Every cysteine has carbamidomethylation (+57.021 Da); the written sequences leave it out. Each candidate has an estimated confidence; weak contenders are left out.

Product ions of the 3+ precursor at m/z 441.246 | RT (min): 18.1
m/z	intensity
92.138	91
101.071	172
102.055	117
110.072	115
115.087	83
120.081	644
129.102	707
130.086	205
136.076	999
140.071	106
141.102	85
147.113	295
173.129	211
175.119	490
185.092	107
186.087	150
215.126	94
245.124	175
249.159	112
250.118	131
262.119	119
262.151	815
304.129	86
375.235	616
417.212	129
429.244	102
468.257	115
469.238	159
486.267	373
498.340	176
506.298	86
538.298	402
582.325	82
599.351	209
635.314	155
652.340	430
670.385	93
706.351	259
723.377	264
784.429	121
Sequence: KATQGLANYISR
Certainty: 0.99
Modifications: none
Formula: C57H96N18O18
Calculated monoisotopic mass: 1320.7150 Da
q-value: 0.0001
Protein: Phosphoglucomutase (pgcA_2, C7G8F2)
Order not fixed by the main ion series: K1-Q4
What each peak is: {"101.071": "imm(Q)", "136.076": "imm(Y)", "175.119": "y1", "186.087": "internal QG", "215.126": "b4++", "245.124": "y2-NH3", "262.151": "y2", "375.235": "y3", "429.244": "b4", "468.257": "b5-H2O", "469.238": "b5-NH3", "486.267": "b5", "538.298": "y4", "582.325": "b6-NH3", "599.351": "b6", "635.314": "y5-NH3", "652.340": "y5", "670.385": "b7", "706.351": "y6-NH3", "723.377": "y6", "784.429": "b8"}

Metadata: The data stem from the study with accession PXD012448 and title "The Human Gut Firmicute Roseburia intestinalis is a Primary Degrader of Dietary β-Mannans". The sample is from Roseburia intestinalis L1-82. Sample conditions: strain: L1-82; genome: PRJNA30005; medium: YCFA with 0.5% glucose; time: mid-exponential phase. The proteins had been digested by trypsin. Run on Q Exactive, fragmented with HCD.